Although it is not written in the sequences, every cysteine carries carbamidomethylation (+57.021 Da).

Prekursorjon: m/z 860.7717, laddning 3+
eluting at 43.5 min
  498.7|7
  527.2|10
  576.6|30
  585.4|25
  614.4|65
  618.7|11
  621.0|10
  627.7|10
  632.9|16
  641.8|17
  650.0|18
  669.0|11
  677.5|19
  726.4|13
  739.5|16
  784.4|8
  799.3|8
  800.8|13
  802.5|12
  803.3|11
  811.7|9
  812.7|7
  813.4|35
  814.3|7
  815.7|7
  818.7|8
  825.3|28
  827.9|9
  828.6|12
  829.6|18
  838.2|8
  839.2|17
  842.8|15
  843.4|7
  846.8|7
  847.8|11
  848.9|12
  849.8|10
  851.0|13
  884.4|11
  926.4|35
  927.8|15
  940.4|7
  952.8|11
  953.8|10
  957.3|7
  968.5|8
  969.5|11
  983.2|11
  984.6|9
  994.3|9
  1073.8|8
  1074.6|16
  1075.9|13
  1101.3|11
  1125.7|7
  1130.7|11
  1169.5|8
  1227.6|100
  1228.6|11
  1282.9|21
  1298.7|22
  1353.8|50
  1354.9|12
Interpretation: ELASRNITVNAIAPGFISTDM(+15.99)TDK (90%)
Calculated mass: 2579.2901 Da | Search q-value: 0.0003 | Species: Bacillus subtilis
Peak identities:
| m/z | ion |
|---|---|
| 585.4 | b11 2+ |
| 614.4 | y11 2+ |
| 632.9 | b12-H2O 2+ |
| 650.0 | y12 2+ |
| 677.5 | b13 2+ |
| 784.4 | b7 |
| 813.4 | y7 |
| 814.3 | y7 iso1 |
| 827.9 | b16 2+ |
| 884.4 | b17 2+ |
| 926.4 | y8 |
| 984.6 | b9 |
| 1130.7 | y10 |
| 1227.6 | y11 |
| 1228.6 | y11 iso1 |
| 1282.9 | b12 |
| 1298.7 | y12 |
| 1353.8 | b13 |
| 1354.9 | b13 iso1 |

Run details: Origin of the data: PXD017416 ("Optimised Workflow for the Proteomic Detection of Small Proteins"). The sample originates from Bacillus subtilis subsp. subtilis str. 168. The sample: strain: 168 trp+; material: cells (intracellular proteins); extract: Lys-C digest; method: LTQ Orbitrap Elite, CID. Fragmented by CID. Fragment tolerance: 0.5 m/z.